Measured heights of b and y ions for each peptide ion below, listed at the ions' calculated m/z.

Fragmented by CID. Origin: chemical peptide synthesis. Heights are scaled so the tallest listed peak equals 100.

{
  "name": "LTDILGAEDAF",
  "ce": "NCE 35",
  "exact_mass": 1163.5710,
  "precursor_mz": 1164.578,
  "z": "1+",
  "mz": [443.250,552.230,556.334,609.251,613.356,684.393,722.336,813.435,835.420,928.462,950.447,999.499],
  "y": [4,2,8,11,5,23,23,34,6,48,4,100],
  "ion": ["b4","y5","b5","y6","b6","b7","y7","b8","y8","b9","y9","b10"]
}

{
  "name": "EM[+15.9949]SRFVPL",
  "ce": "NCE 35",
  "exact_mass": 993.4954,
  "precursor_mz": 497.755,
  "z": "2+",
  "mz": [229.155,328.223,383.681,432.208,475.292,718.425,766.355],
  "y": [100,1,2,8,3,2,74],
  "ion": ["y2","y3","b6 2+","b7 2+","y4","y6","b6"]
}

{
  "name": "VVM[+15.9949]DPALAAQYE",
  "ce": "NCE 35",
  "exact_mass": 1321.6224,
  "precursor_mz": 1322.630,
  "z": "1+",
  "mz": [461.206,629.296,694.341,742.380,813.417,862.430,884.455,977.457,1012.513,1124.493,1175.577],
  "y": [1,4,5,28,51,22,47,10,62,10,100],
  "ion": ["b4","b6","y6","b7","b8","y8","b9","y9","b10","y10","b11"]
}

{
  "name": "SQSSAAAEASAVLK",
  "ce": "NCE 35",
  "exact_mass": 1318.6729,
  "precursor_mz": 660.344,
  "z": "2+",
  "mz": [216.098,260.197,303.130,359.265,390.162,430.302,461.199,509.282,517.334,532.236,552.798,588.372,603.273,616.828,717.414,732.316,788.451,803.353,859.488,890.385,930.525,961.422,1017.557,1060.491,1104.589,1173.575],
  "y": [22,13,8,10,5,27,17,1,31,21,9,37,17,6,51,15,86,14,100,17,32,6,32,15,100,12],
  "ion": ["b2","y2","b3","y3","b4","y4","b5","y11 2+","y5","b6","y12 2+","y6","b7","y13 2+","y7","b8","y8","b9","y9","b10","y10","b11","y11","b12","y12","b13"]
}

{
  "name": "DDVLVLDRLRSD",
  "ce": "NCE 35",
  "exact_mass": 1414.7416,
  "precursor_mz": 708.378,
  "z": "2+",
  "mz": [330.130,377.178,443.214,490.262,542.282,543.817,593.351,598.343,641.859,646.363,650.865,655.366,770.393,926.494,1039.578],
  "y": [9,1,7,3,6,4,100,14,15,15,67,2,2,2,1],
  "ion": ["b3","y3","b4","y4","b5","y9 2+","y10 2+","b10 2+","b11 2+","y5","y11 2+","b6","b7","b8","b9"]
}

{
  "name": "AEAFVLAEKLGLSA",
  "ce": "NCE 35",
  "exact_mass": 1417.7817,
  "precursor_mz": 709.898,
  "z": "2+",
  "mz": [272.124,290.171,347.193,419.193,460.277,500.806,518.261,565.316,574.340,588.372,609.858,621.858,631.345,665.374,674.380,702.382,717.414,788.451,831.425,901.535,959.520,1000.604,1072.604,1129.625,1147.672,1218.709,1242.709],
  "y": [10,6,5,12,11,7,38,12,5,43,7,62,66,37,15,9,47,93,40,100,16,31,35,36,7,4,60],
  "ion": ["b3","y3","y4","b4","y5","y10 2+","b5","b11 2+","y11 2+","y6","y12 2+","b12 2+","b6","b13 2+","y13 2+","b7","y7","y8","b8","y9","b9","y10","b10","b11","y11","y12","b12"]
}

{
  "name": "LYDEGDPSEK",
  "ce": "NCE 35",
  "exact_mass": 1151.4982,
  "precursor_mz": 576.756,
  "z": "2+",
  "mz": [276.155,277.155,363.187,392.182,460.240,520.214,521.224,632.289,693.273,761.331,876.358,877.357,1006.400,1039.422],
  "y": [1,19,4,10,36,4,9,22,20,14,100,32,3,6],
  "ion": ["y2","b2","y3","b3","y4","y9 2+","b4","y6","b6","y7","y8","b8","b9","y9"]
}

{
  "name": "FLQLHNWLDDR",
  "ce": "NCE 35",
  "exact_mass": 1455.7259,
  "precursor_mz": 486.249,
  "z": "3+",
  "mz": [175.119,261.160,290.146,389.218,405.173,409.693,470.245,478.223,518.257,526.787,534.765,584.301,598.794,639.361,641.814,655.336,704.336,818.379,939.484],
  "y": [2,13,14,7,15,2,10,7,14,6,19,10,100,2,1,24,2,2,2],
  "ion": ["y1","b2","y2","b3","y3","y6 2+","b7 2+","y7 2+","y4","b8 2+","y8 2+","b9 2+","y9 2+","b5","b10 2+","y10 2+","y5","y6","b7"]
}